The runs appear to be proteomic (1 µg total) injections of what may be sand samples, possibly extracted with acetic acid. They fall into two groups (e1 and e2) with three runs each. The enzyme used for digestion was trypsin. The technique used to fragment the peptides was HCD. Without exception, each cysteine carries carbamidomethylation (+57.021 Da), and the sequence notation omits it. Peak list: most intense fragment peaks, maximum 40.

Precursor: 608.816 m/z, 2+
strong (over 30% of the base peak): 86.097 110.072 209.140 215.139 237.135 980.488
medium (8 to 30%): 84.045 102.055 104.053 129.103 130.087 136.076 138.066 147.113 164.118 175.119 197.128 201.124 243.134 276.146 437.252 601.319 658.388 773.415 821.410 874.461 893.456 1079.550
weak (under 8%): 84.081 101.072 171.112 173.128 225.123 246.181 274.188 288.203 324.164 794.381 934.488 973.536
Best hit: HVSPMIDYVR 90%
Modified residues: none
Matched intensity: 61%
Observed mass: 1215.617 Da
Order taken from the database: P4-D7
Fragment annotation:
- y1, 175.119
- y2, 274.188
- y3, 437.252
- y7, 893.456
- y8, 980.488
- y9, 1079.550
- b2, 237.135
- b3, 324.164
- a2, 209.140
- imm. L/I, 86.097
- imm. M, 104.053
- imm. H, 110.072
- imm. Y, 136.076
Another precursor seems to contribute: ELVTDGNQLVK [z=2] - y1 147.113, b2 243.134, y2 246.181, y6 658.388, y7 773.415, y8 874.461, y9 973.536